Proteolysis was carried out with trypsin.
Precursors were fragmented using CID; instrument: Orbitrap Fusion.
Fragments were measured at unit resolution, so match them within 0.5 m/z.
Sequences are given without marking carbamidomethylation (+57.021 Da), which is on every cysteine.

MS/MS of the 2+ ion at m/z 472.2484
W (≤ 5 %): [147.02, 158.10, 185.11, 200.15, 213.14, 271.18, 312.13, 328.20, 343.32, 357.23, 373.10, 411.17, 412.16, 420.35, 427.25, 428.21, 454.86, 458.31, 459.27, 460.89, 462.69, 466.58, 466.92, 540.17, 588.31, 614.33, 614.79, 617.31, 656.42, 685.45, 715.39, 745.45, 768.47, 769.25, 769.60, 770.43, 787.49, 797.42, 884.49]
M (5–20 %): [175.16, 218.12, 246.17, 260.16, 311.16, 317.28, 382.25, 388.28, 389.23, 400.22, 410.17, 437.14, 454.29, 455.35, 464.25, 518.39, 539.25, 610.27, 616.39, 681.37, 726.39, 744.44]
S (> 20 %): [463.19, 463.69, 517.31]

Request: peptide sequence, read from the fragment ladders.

The neutral mass calculated from the precursor m/z 472.2484 and charge 2+ is 942.482 Da.

y ions read from the C-terminal end; the starting point is water plus a proton (19.018):
y1 175.16: +156.14 = R
y2 246.17: +71.01 = A
y3 317.28: +71.11 = A
y4 388.28: +71.00 = A
y5 517.31: +129.03 = E
y6 616.39: +99.08 = V
y7 744.44: +128.05 = K/Q
Spacing between the final y ion and MH+: 199.05 = perhaps A + K/Q (order unknown)

Starting from a proton (1.007), the b series reads from the N-terminus:
b2 200.15: +199.14 = perhaps A + K/Q (order unknown)
b3 328.20: +128.05 = K/Q
b4 427.25: +99.05 = V

These singly charged ions give only part of the sequence: <199.14>(K/Q)VEAAAR.

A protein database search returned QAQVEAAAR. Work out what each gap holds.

The gap of 199.14 is QA, calculated 199.096.
The peptide's calculated mass is 942.488 Da.

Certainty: 0.99
Interpreted peaks:
mz,ion
175.16,y1 +R
246.17,y2 +A
317.28,y3 +A
388.28,y4 +A
517.31,y5 +E
616.39,y6 +V
744.44,y7 +Q
200.15,b2 +QA
328.20,b3 +Q
427.25,b4 +V
158.10,y1-NH3
726.39,y7-H2O
797.42,y8-H2O
311.16,b3-NH3
410.17,b4-NH3
539.25,b5-NH3
610.27,b6-NH3
681.37,b7-NH3
463.69,prec-H2O²⁺
389.23,y4 13C
411.17,b4-NH3 13C
518.39,y5 13C
540.17,b5-NH3 13C
617.31,y6 13C
745.45,y7 13C